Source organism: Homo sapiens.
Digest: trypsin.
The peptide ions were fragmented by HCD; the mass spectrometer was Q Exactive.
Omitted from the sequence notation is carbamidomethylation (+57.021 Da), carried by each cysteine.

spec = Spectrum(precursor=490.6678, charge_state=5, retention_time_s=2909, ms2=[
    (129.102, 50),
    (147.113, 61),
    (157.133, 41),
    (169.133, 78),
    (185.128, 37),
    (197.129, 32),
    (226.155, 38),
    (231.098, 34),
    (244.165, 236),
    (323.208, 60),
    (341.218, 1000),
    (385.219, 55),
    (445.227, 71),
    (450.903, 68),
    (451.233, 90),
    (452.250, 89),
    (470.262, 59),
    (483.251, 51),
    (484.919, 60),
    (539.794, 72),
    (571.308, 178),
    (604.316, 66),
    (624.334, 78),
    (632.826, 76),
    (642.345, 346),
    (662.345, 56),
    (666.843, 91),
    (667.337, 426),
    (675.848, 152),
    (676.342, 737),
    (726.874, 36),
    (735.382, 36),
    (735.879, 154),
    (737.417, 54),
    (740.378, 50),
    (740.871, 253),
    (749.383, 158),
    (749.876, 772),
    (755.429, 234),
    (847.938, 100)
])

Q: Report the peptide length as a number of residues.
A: 21 amino acid residues.

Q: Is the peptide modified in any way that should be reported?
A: Yes, modified as follows: deamidation on Q5.

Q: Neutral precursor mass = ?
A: 2448.303 Da, i.e. (m/z − 1.00728) × 5.

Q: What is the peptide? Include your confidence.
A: LRDKQ[+0.9840]WHLEGSFPVLATEPPK
Assignment confidence: fairly confident

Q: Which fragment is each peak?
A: y1-H2O 129.102; y1 147.113; int(LA-CO) 157.133; int(PV-CO) 169.133; int(LA) 185.128; int(PV) 197.129; y2-H2O 226.155; int(TE) 231.098; y2 244.165; y3-H2O 323.208; y3 341.218; b3 385.219; b11+++ 451.233; y4-H2O 452.250; y4 470.262; b7++ 483.251; b8++ 539.794; y5 571.308; b9++ 604.316; b10++ 632.826; b11-H2O++ 667.337; b11++ 676.342; y7-H2O 737.417; b12-H2O++ 740.871; b12++ 749.876; y7 755.429; b14++ 847.938